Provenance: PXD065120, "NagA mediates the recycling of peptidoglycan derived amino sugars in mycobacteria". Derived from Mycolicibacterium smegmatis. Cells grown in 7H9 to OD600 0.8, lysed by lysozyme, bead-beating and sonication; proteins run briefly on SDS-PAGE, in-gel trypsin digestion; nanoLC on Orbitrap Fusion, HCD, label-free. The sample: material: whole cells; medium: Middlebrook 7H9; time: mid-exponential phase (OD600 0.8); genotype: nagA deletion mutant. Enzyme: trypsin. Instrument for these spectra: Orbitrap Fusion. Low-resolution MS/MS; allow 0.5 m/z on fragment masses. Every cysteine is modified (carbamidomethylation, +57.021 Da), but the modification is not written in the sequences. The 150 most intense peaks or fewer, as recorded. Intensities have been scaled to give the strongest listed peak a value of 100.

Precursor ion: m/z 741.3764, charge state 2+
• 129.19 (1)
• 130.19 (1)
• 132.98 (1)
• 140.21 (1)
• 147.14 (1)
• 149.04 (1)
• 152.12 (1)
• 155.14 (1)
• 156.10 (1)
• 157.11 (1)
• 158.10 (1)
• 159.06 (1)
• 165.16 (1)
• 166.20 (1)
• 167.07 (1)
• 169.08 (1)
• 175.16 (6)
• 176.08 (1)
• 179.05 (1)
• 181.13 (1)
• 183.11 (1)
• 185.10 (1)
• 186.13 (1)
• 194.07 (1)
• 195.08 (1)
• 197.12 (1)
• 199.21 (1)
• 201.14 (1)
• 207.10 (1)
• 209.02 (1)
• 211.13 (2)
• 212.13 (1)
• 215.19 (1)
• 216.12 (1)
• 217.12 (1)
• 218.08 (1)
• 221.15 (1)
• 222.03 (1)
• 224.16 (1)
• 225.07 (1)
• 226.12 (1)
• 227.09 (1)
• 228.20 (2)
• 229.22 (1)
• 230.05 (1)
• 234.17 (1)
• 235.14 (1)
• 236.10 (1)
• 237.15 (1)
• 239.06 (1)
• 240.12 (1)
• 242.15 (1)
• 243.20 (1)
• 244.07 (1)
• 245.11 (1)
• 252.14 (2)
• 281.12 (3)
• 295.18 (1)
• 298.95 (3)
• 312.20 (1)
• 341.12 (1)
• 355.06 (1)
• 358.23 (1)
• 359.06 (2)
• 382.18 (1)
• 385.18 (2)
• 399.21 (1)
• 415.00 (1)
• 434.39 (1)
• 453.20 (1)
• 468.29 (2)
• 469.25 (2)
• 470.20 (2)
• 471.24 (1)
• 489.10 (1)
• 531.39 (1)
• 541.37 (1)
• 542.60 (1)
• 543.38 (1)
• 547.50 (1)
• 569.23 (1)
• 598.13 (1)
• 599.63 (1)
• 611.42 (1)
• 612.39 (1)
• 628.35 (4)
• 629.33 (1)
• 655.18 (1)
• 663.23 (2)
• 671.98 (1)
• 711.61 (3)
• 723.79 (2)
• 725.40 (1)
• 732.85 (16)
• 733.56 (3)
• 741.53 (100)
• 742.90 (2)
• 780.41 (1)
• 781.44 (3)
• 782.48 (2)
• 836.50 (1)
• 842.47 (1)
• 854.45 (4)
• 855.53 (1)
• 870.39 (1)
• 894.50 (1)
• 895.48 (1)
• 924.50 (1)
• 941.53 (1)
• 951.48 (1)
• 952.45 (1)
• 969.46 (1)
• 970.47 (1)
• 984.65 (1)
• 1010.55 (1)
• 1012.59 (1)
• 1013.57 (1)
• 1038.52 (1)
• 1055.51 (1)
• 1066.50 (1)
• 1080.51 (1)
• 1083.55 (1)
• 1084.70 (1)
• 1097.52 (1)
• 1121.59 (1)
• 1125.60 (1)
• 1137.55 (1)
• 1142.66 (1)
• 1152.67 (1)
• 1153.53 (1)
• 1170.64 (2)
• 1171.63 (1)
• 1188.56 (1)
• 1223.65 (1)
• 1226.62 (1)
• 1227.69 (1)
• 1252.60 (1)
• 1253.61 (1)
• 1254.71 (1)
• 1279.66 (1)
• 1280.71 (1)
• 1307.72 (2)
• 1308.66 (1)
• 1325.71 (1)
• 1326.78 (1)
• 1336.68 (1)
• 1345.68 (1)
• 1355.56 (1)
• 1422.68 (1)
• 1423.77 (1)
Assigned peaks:
- 175.16: y1
- 312.20: y2
- 399.21: y3
- 470.20: y4
- 541.37: y5
- 725.40: y7
- 854.45: y8
- 969.46: y9
- 1097.52: y10
- 1226.62: y11
- 1325.71: y12
- 663.23: y12^2+
- 385.18: b3
- 628.35: b5
- 941.53: b8
- 1012.59: b9
- 1083.55: b10
- 1170.64: b11
- 1307.72: b12
- 157.11: y1-H2O
- 158.10: y1-NH3
- 295.18: y2-NH3
- 382.18: y3-NH3
- 836.50: y8-H2O
- 952.45: y9-NH3
- 611.42: b5-NH3
- 924.50: b8-NH3
- 1152.67: b11-H2O
- 129.19: a1
- 228.20: a2
- 1142.66: a11
- 1279.66: a12
- 629.33: b5 isotope
- 855.53: y8 isotope
- 970.47: y9 isotope
- 1013.57: b9 isotope
- 1084.70: b10 isotope
- 1153.53: b11-H2O isotope
- 1171.63: b11 isotope
- 1227.69: y11 isotope
- 1308.66: b12 isotope
- 1326.78: y12 isotope
Ranked matches:
* RVEQDELAAASHR (firm, 99%)
PTMs: none
Formula: C60H100N22O22
Explained intensity: 21%
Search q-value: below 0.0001
Source protein: 3-ketoacyl-CoA thiolase (MSMEG_0373, A0QPE8)
Position in protein: 192-204
Protein's organism: Mycolicibacterium smegmatis
Stretches of unproven order: L7-A8